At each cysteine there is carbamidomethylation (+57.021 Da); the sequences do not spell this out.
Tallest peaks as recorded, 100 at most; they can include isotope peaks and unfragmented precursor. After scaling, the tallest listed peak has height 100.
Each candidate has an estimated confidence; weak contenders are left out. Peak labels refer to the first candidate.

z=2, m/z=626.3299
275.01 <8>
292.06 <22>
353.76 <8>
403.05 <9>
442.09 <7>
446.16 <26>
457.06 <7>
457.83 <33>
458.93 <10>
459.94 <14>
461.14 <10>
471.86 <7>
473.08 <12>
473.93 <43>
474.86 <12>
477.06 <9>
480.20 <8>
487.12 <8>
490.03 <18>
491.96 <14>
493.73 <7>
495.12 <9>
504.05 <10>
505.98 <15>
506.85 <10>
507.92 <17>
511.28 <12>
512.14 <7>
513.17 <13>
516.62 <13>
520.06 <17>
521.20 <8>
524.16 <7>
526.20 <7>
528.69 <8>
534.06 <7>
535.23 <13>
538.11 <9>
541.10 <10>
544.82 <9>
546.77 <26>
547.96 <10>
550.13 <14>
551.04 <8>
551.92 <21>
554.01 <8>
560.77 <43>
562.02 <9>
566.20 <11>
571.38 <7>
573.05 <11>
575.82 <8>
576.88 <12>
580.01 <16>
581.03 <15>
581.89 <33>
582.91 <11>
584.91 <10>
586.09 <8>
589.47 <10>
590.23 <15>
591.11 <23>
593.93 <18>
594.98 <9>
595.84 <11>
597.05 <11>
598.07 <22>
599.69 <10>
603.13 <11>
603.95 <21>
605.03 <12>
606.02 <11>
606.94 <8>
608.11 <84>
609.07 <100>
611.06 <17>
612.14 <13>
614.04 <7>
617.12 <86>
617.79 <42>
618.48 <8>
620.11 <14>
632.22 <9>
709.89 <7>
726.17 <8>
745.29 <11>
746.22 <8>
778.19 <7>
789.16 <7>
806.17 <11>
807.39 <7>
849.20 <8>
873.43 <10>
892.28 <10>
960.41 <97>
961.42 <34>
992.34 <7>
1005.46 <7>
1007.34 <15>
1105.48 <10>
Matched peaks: 960.41 -> y(7), 617.12 -> p-H2O++, 961.42 -> y(7) isotope, 446.16 -> y(3), 292.06 -> b(2), 490.03 -> b(4)-NH3, 620.11 -> b(5), 603.13 -> b(5)-NH3, 745.29 -> y(5), 806.17 -> b(6), 873.43 -> y(6), 1105.48 -> b(8), 544.82 -> y(8)++, 632.22 -> y(4), 275.01 -> b(2)-NH3, 992.34 -> b(7), 789.16 -> b(6)-NH3
Assignment: YQSQLWWIK - 99%
Modified residues: none
Calculated mass: 1250.6448 Da
Error: +0.4 ppm
Matched intensity: 24%
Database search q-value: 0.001
Observed mass: 1250.645 Da

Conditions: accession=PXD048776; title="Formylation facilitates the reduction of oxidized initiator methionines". The sample was sourced from Escherichia coli. Sample details: method: C18 nanoLC, Orbitrap Fusion Lumos, positive mode, DDA CID. Proteolysis: trypsin. MS2 fragmentation method: CID. Low-resolution MS/MS; allow 0.5 m/z on fragment masses.